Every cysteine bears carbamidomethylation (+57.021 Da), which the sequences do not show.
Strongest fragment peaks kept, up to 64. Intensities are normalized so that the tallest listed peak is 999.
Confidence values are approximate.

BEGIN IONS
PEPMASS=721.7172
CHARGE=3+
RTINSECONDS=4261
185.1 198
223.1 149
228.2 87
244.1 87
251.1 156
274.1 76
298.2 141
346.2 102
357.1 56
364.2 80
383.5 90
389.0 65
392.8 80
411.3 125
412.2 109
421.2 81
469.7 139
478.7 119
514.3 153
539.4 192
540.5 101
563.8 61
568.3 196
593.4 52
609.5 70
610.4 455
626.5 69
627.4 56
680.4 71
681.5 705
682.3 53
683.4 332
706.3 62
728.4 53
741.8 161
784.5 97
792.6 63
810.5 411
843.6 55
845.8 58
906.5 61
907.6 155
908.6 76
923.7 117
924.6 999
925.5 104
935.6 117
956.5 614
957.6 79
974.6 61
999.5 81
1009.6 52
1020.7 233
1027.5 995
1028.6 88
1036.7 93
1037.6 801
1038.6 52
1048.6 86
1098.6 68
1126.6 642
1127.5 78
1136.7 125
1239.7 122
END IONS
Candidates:
- HILGFDTGDAVLNEAAQILR(+10) - firm
Modifications: a heavy SILAC label on R20
Calculated mass: 2162.1359 Da
Bonds covered: 17 of 19
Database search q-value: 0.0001
Protein match: RNA transcription, translation and transport factor protein (RTRAF, Q9Y224)
Protein positions: 186-205
Taxon: Homo sapiens
Labelled peaks:
y8: 924.6
b10: 1027.5
y9: 1037.6
y6: 681.5
b11: 1126.6
b9: 956.5
y5: 610.4
y7: 810.5
b6: 683.4
y9-NH3: 1020.7
y1: 185.1
b5: 568.3
y4: 539.4
b14++: 741.8
b2: 251.1
y8-NH3: 907.6
b10++: 514.3
a2: 223.1
y2: 298.2
y3: 411.3
y10: 1136.7
b12: 1239.7
b9++: 478.7
y8 13C: 925.5
b3-H2O: 346.2
b7: 784.5
b10 13C: 1028.6
b4: 421.2
b3: 364.2
b7++: 392.8
b9 13C: 957.6
b11 13C: 1127.5
y8-NH3 13C: 908.6
y7-H2O: 792.6
b11++: 563.8
y8-H2O: 906.5
y6 13C: 682.3
y9 13C: 1038.6
y5-NH3: 593.4
b10-H2O: 1009.6

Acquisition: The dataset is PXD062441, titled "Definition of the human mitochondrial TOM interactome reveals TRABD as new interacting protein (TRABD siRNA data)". The sample was sourced from Homo sapiens. Recorded for this sample: strain: HEK293 Flp-In T-REx; material: whole cell lysate; medium: SILAC DMEM high glucose with 10% dialyzed FBS; time: 72 h after siRNA transfection; silac mix: TRABD siRNA versus non-targeting siRNA. Digestion of the proteins employed trypsin. For these measurements the instrument was Orbitrap Ascend and fragmentation was done by HCD. MS2 resolution: low (0.5 m/z tolerance).